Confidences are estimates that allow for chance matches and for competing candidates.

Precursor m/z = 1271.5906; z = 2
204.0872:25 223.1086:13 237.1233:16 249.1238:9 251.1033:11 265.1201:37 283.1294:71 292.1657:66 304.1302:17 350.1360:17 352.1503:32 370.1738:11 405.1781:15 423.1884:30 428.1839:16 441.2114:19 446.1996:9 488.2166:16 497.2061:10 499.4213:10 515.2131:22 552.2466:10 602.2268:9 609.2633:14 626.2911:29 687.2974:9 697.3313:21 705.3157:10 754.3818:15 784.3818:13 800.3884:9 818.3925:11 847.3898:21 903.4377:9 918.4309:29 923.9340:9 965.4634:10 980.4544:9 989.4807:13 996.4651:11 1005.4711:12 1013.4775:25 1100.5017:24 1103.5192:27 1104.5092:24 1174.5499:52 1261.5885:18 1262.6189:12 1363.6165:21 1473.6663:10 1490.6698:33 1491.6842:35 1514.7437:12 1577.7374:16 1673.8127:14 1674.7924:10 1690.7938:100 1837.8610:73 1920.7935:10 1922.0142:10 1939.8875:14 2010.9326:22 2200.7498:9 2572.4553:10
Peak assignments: y2 283.1294, y3 446.1996, y6 705.3157, y8 965.4634, b3 350.1360, b8 847.3898, b9 918.4309, b11 1103.5192, b12 1174.5499, b13 1261.5885, b15 1490.6698, b16 1577.7374, b17 1690.7938, b18 1837.8610, b20++ 1005.4711, y2-H2O 265.1201, y3-H2O 428.1839, y4-H2O 515.2131, y6-H2O 687.2974, b15-NH3 1473.6663, b20-H2O++ 996.4651, internal SY-CO 223.1086, internal FT 249.1238, internal SY 251.1033, internal YK 292.1657, internal SYT 352.1503, internal PSGQ 370.1738, internal TASY 423.1884, internal PSGQA 441.2114, b15 isotope 1491.6842
Possible identities: {"GEYKPSGQAGQASTQSLFTASYTY": "99%"}
Modified residues: none; Elemental formula: C112H164N28O40; Calculated mass: 2541.1660 Da; Explained intensity: 63%; Measured neutral mass: 2541.167 Da; Stretches of unproven order: G1-Y3, K4-Q8, G10-Q11, T14-Q15, T19-A20, T23-Y24

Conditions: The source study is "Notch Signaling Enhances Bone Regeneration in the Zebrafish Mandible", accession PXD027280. Material from Danio rerio was analysed. Experimental condition: material: regenerating mandible tissue. Cleaved with trypsin. Source instrument: Q Exactive HF. Peaks come from MaxQuant's processed lists, in which most multiply charged fragments are given as 1+.